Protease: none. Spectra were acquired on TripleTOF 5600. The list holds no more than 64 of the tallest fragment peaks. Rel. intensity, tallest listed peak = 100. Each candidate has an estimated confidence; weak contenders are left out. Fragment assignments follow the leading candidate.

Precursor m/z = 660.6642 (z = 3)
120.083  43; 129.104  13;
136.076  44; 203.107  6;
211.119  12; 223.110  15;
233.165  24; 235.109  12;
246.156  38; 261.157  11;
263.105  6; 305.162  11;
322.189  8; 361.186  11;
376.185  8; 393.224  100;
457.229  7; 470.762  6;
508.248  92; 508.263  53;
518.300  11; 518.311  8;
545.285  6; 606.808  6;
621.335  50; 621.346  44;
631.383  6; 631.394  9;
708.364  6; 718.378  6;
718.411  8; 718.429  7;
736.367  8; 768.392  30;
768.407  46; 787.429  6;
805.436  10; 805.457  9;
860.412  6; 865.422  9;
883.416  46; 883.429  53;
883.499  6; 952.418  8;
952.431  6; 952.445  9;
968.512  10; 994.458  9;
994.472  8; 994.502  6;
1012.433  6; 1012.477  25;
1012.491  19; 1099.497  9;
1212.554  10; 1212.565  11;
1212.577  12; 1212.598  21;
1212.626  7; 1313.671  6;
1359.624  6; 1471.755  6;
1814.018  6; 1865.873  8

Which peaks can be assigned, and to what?
393.224 y3, 508.248 y4, 883.429 y7, 621.335 y5, 768.407 y6, 136.076 imm Y, 120.083 imm F, 1012.477 y8, 233.165 a2, 235.109 int DF-CO, 1212.577 b10, 518.300 b4, 305.162 y2-NH3, 261.157 b2, 968.512 b8, 805.436 b7, 994.458 y8-H2O, 865.422 y7-H2O, 718.411 b6, 322.189 y2, 376.185 int DFL, 631.383 b5, 787.429 b7-H2O, 860.412 y14^2, 1359.624 b11, 606.808 b10^2, 263.105 int DF

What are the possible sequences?
IFKELSSYEDFLDARF
Match confidence: 99%